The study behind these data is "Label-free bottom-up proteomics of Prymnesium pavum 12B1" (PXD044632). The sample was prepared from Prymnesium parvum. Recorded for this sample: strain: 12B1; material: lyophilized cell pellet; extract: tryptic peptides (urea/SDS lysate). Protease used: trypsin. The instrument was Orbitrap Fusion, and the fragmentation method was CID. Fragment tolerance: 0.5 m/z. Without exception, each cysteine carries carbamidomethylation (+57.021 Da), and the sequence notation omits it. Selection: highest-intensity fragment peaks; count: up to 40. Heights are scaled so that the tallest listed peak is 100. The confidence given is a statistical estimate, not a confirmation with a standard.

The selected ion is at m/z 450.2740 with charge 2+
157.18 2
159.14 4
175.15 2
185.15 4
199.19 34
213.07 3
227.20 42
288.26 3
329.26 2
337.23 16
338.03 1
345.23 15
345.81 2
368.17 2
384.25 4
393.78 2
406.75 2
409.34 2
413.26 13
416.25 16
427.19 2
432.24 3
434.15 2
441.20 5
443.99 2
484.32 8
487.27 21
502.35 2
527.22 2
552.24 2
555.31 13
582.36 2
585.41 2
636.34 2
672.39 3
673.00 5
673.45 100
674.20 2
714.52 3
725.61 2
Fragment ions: 159.14 = W immonium; 175.15 = y1; 199.19 = a2; 227.20 = b2; 288.26 = y2; 337.23 = y6 2+; 345.23 = y3; 393.78 = y7 2+; 413.26 = b3; 416.25 = y4; 441.20 = p-H2O 2+; 484.32 = b4; 487.27 = y5; 555.31 = b5; 673.45 = y6
Suggested sequence: LLWAAGLR [0.99]
PTMs: none
Elemental formula: C43H70N12O9
Precursor mass error: -6.0 ppm
Share of listed intensity explained: 84%
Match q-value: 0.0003
Species: Prymnesium parvum
Measured neutral mass: 898.533 Da